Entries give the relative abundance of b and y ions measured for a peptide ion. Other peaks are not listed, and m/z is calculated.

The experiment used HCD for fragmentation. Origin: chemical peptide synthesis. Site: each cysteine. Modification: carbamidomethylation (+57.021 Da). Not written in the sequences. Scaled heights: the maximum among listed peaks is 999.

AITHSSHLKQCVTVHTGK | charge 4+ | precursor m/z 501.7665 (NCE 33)
• 147.113 (315) "y1"
• 185.128 (421) "b2"
• 204.134 (280) "y2"
• 221.624 (193) "y4^2"
• 305.182 (543) "y3"
• 321.682 (70) "y6^2"
• 367.683 (53) "b7^2"
• 423.235 (70) "b4"
• 424.225 (456) "b8^2"
• 442.241 (736) "y4"
• 451.232 (158) "y8^2"
• 469.922 (88) "y12^3"
• 515.261 (140) "y9^2"
• 527.944 (158) "y14^3"
• 541.309 (350) "y5"
• 552.301 (53) "b10^2"
• 567.295 (105) "b15^3"
• 573.630 (561) "y15^3"
• 579.308 (315) "y10^2"
• 597.299 (105) "b6"
• 607.313 (999) "y16^3"
• 632.317 (158) "b11^2"
• 635.850 (140) "y11^2"
• 642.357 (771) "y6"
• 645.007 (105) "y17^3"
• 681.851 (70) "b12^2"
• 704.380 (88) "y12^2"
• 732.375 (105) "b13^2"
• 734.358 (158) "b7"
• 741.425 (140) "y7"
• 747.896 (175) "y13^2"
• 791.412 (666) "y14^2"
• 847.442 (105) "b8"
• 901.456 (298) "y8"
• 1029.515 (140) "y9"

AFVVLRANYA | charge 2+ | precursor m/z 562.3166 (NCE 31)
• 219.113 (939) "b2"
• 253.118 (130) "y2"
• 318.181 (360) "b3"
• 417.250 (50) "b4"
• 594.299 (190) "y5"
• 686.435 (50) "b6"
• 707.383 (589) "y6"
• 757.472 (40) "b7"
• 806.452 (999) "y7"
• 871.515 (260) "b8"
• 905.520 (809) "y8"
• 1034.578 (20) "b9"
• 1052.589 (20) "y9"

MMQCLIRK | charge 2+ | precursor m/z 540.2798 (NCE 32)
• 147.113 (230) "y1"
• 263.088 (210) "b2"
• 303.214 (230) "y2"
• 345.210 (10) "y5^2"
• 391.147 (90) "b3"
• 409.239 (200) "y6^2"
• 416.298 (180) "y3"
• 467.227 (30) "b7^2"
• 474.760 (420) "y7^2"
• 529.382 (190) "y4"
• 551.177 (20) "b4"
• 664.262 (20) "b5"
• 689.413 (709) "y5"
• 817.471 (999) "y6"
• 933.447 (50) "b7"
• 948.512 (340) "y7"